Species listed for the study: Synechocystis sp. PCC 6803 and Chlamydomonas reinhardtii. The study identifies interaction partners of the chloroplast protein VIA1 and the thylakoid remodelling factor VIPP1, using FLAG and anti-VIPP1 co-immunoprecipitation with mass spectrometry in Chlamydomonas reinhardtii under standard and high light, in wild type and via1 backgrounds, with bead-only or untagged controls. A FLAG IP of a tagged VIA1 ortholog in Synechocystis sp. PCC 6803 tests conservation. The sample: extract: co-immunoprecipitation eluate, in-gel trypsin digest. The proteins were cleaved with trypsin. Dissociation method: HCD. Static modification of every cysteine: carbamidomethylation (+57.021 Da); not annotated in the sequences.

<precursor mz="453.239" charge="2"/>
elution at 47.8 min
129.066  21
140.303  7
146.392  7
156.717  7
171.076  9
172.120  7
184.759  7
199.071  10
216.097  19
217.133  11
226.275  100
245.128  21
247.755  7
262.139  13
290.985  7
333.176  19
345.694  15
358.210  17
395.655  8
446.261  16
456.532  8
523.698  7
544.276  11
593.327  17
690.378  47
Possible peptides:
1. TNPFLADK | 0.99
PTMs: none
Molecular formula: C41H64N10O13
Calculated monoisotopic mass: 904.4654 Da
Intensity explained: 44%
Cleavages seen: 5 of 7
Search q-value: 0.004
Taxon: Chlamydomonas reinhardtii
Order not fixed by the main ion series: T1-N2, D7-K8
Labelled peaks: 199.071: b2-NH3, 216.097: b2, 262.139: y2, 333.176: y3, 345.694: y6²⁺, 358.210: int(PFL), 446.261: y4, 544.276: int(PFLAD), 593.327: y5, 690.378: y6